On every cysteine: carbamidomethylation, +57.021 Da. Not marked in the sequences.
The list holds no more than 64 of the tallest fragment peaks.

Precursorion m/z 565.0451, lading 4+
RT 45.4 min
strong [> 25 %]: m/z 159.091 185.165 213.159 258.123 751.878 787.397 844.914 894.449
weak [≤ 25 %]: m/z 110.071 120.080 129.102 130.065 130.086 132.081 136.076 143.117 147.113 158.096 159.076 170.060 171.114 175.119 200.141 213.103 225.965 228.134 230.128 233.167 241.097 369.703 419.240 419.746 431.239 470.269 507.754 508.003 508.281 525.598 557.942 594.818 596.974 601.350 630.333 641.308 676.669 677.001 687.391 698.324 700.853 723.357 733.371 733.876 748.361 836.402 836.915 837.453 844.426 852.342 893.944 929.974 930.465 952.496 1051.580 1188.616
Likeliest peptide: VIWAVN(+0.98)AGGEAHVDVHGIHFK, strong
Modifications: deamidation on N6 | Chemical formula: C104H153N29O28 | Share of listed intensity explained: 67% | Precursor neutral mass: 2256.151 Da | Residues whose order the peaks leave open: V1-I2, G9-E10, G17-I18, H19-F20
Matched peaks:
y1	147.113
y3	431.239
y5	601.350
y6^2	369.703
y7^2	419.240
y8	952.496
y9	1051.580
y10	1188.616
y10^2	594.818
y11^2	630.333
y13^2	723.357
y14^2	751.878
y15^2	787.397
y16^2	844.914
y17^2	894.449
y18^2	929.974
b2	213.159
b4	470.269
y1-H2O	129.102
y1-NH3	130.086
y16-NH3^2	836.402
a2	185.165
int AV-CO	143.117
int AV	171.114
int WA-CO	230.128
int WA	258.123
imm(H)	110.071
imm(F)	120.080
imm(W)	159.091

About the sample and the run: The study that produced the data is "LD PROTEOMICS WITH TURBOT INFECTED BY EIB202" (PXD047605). The sample comes from Scophthalmus maximus. Recorded for this sample: material: liver lipid droplets; time: 48 hours post-injection; treatment: PBS injection (control). Proteolysis: trypsin. Acquisition: HCD on Q Exactive HF.